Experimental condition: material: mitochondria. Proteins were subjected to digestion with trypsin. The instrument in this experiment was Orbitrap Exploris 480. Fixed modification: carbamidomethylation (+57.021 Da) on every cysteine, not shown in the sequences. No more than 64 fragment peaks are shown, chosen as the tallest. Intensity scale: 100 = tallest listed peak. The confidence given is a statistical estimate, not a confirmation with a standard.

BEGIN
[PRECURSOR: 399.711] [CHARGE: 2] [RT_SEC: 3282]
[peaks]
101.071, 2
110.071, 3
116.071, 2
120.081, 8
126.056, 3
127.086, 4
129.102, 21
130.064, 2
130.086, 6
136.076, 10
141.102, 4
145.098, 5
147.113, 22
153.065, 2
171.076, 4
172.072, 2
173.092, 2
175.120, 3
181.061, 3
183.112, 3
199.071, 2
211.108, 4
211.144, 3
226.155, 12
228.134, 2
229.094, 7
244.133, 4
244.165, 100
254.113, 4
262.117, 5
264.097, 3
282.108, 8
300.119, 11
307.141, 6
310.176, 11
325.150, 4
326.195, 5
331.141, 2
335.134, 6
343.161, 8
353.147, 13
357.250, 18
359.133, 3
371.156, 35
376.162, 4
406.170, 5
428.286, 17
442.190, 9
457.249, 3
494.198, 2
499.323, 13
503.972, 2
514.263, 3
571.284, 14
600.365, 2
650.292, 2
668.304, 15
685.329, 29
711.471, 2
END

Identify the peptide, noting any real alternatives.
1. INGGFYK (prob. 0.99)

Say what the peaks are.
| m/z | ion |
|---|---|
| 147.11 | y1 |
| 310.18 | y2 |
| 514.26 | y4 |
| 571.28 | y5 |
| 685.33 | y6 |
| 228.13 | b2 |
| 129.10 | y1-H2O |
| 130.09 | y1-NH3 |
| 668.30 | y6-NH3 |
| 211.11 | b2-NH3 |
| 325.15 | b4-NH3 |
| 229.09 | int NGG |
| 262.12 | int GGF |
| 376.16 | int NGGF |
| 120.08 | immonium F |
| 136.08 | immonium Y |

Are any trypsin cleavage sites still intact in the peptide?
No missed cleavages.